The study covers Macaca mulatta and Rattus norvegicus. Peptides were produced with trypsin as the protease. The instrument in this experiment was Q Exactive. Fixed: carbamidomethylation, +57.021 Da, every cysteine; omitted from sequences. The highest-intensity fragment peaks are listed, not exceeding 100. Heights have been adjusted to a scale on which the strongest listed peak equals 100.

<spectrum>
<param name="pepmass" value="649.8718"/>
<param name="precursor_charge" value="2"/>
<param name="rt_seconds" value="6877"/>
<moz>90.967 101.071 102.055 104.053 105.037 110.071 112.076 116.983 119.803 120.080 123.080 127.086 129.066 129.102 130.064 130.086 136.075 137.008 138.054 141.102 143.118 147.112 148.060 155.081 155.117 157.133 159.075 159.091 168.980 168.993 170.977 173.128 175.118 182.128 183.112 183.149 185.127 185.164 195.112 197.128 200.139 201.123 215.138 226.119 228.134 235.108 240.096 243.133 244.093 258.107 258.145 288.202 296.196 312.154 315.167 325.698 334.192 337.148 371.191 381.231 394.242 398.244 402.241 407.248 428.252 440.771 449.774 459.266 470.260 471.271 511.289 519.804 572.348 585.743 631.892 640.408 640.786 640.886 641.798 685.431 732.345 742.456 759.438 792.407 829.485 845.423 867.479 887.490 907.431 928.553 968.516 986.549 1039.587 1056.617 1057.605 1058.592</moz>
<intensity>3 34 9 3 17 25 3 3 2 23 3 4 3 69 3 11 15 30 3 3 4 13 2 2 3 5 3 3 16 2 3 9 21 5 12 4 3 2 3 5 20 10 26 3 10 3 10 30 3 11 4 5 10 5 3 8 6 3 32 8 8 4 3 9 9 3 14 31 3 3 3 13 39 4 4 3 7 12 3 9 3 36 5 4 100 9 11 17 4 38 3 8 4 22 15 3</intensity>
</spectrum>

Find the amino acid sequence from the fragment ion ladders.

The precursor sits at m/z 649.8718 with charge 2+, so the neutral mass is 1297.729 Da.

y series from the C-terminal end, starting value H2O + H+ (19.018):
y1 175.118: +156.100 = R
y2 288.202: +113.084 = L/I
y3 402.241: +114.039 = N
y4 459.266: +57.025 = G
y5 572.348: +113.082 = L/I
y6 685.431: +113.083 = L/I
y7 742.456: +57.025 = G
y8 829.485: +87.029 = S
y9 928.553: +99.068 = V
y10 1056.617: +128.064 = Q
What is left from the last y ion to MH+: 242.12 = a mass that would fit E + L/I, or K + N, or N + Q

b series read N-terminus first; origin at a proton (1.007):
b2 243.133: +242.126 = a mass that would fit E + L/I, or K + N
b3 371.191: +128.058 = Q
b4 470.260: +99.069 = V

The steps fix [242.126 Da]QVSGLLGNLR, where a mass stands for residues that they leave open. L stands for leucine or isoleucine, which have the same mass.

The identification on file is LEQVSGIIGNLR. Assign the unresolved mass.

The gap of 242.126 is LE, calculated 242.127.
Calculated mass 1297.735 Da; observed 1297.729 Da.

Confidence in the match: 0.99
Peak identities: 101.071 = immonium Q; 102.055 = immonium E; 175.118 = y1; 215.138 = a2; 243.133 = b2; 258.145 = int. SGI; 288.202 = y2; 315.167 = int. QVS; 371.191 = b3; 402.241 = y3; 459.266 = y4; 470.260 = b4; 519.804 = y10-H2O++; 572.348 = y5; 685.431 = y6; 742.456 = y7; 829.485 = y8; 928.553 = y9; 1039.587 = y10-NH3; 1056.617 = y10